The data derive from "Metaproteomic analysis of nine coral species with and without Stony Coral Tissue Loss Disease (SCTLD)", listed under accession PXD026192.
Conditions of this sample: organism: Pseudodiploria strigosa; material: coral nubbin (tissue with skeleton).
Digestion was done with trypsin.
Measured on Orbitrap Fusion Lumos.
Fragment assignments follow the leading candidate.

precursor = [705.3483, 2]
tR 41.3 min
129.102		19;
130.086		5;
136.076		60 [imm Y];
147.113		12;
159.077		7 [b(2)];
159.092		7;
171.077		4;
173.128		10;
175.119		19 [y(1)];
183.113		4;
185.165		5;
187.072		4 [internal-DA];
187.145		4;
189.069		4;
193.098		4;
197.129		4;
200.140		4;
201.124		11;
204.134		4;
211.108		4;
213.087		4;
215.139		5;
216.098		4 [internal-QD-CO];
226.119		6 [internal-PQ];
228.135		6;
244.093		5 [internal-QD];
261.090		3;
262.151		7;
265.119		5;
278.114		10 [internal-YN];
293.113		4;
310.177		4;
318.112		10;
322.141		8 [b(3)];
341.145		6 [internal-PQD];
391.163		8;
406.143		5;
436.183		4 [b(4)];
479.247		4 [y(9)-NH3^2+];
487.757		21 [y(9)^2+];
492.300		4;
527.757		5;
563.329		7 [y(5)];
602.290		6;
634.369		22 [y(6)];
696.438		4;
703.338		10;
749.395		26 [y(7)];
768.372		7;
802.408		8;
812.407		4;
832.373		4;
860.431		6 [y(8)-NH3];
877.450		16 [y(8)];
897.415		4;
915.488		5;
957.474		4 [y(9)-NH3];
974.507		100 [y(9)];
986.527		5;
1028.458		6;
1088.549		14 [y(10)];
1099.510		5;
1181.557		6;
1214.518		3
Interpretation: TGYNPQDAAGFIR - very strong
Chemical formula: C62H92N18O20
Calculated mass: 1408.6735 Da
Mass error: +6.0 ppm
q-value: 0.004
Specificity: one end was not made by the enzyme